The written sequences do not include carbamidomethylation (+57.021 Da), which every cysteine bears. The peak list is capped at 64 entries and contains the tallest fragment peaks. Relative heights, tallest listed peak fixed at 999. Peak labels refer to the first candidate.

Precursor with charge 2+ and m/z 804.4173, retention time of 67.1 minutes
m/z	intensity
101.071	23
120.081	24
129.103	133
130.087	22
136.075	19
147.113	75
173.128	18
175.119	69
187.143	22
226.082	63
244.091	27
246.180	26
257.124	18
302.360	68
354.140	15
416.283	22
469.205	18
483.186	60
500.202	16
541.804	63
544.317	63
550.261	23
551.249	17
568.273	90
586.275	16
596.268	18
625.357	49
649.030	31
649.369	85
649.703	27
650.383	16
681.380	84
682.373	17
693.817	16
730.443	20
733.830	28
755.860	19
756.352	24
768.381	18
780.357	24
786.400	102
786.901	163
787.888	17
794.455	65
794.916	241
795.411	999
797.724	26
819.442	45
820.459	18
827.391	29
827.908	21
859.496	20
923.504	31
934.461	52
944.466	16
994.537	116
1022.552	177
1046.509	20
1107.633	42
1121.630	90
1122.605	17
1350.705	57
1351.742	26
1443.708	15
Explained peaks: y1 (175.119); y5 (544.317); y6 (681.380); y7 (794.455); y8 (923.504); y9 (994.537); y10 (1107.633); y12 (1350.705); b2 (257.124); b4 (500.202); b3-NH3 (354.140); b4-NH3 (483.186); b5-NH3 (596.268); a1 (101.071); precursor-H2O^2 (794.916); precursor-NH3^2 (795.411); internal-NE-H2O (226.082); internal-NE (244.091)
Match: QQNELAELHANLAR as its M+1 isotope
Conf.: 90%
Next best: nothing close
Modifications: none; Calculated mass: 1605.8223 Da; Source protein: Nuclear mitotic apparatus protein 1 (NUMA1, Q14980); Residues: 870-883; Species: Homo sapiens

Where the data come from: The biological material was derived from Homo sapiens. Experimental condition: material: cultured breast cancer cells. Proteolysis: trypsin. Method used for fragmentation: HCD.